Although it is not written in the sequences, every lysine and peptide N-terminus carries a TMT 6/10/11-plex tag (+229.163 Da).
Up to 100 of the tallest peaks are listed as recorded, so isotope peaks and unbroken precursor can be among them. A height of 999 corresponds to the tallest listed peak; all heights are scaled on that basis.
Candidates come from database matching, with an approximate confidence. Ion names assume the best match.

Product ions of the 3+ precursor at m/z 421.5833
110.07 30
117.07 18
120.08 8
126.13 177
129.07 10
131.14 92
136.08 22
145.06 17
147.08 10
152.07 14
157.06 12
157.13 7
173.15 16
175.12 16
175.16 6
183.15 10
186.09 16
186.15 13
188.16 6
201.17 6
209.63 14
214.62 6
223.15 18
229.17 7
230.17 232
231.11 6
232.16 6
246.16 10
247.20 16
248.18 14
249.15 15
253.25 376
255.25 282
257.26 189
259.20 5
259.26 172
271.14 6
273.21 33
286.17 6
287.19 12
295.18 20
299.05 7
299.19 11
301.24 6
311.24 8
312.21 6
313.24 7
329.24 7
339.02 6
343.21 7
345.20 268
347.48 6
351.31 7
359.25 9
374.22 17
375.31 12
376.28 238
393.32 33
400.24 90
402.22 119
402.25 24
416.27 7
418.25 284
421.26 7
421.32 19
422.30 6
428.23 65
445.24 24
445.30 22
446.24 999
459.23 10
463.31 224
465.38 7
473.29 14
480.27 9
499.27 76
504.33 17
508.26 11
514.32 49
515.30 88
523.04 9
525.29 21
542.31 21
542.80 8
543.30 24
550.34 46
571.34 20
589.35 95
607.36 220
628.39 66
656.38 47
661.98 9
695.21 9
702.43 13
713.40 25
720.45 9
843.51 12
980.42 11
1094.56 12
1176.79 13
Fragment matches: 446.24: b2, 418.25: a2, 345.20: b1, 376.28: y1, 230.17: whole tag, 463.31: y2, 607.36: y4, 126.13: reporter ion, 589.35: y4-H2O, 131.14: reporter ion, 515.30: a3, 628.39: a4, 428.23: b2-H2O, 656.38: b4, 550.34: y3, 713.40: b5, 543.30: b3, 445.30: y2-H2O, 525.29: b3-H2O, 295.18: y4-H2O(2+), 117.07: internal GS-CO, 223.15: y2-H2O(2+), 145.06: internal GS, 702.43: y5-H2O, 720.45: y5, 359.25: y1-NH3, 232.16: y2(2+)
Proposed peptides:
1. DTPLGSSK, firm
Modified residues: only the fixed ones
Elemental formula: C49[13C]8H97N11[15N]2O18
Monoisotopic mass: 1261.7284 Da
Matched intensity: 61%
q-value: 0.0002
From protein: Pectin acetylesterase (KIW84_043262, A0A9D4XHF5)
Taxon: Pisum sativum
Stretches of unproven order: none

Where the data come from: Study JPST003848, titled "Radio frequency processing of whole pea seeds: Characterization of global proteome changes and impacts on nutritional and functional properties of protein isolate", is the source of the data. The sample was obtained from Lathyrus oleraceus subsp. oleraceus. Recorded for this sample: material: seed protein isolate. Digestion was done with trypsin. The instrument was Q Exactive.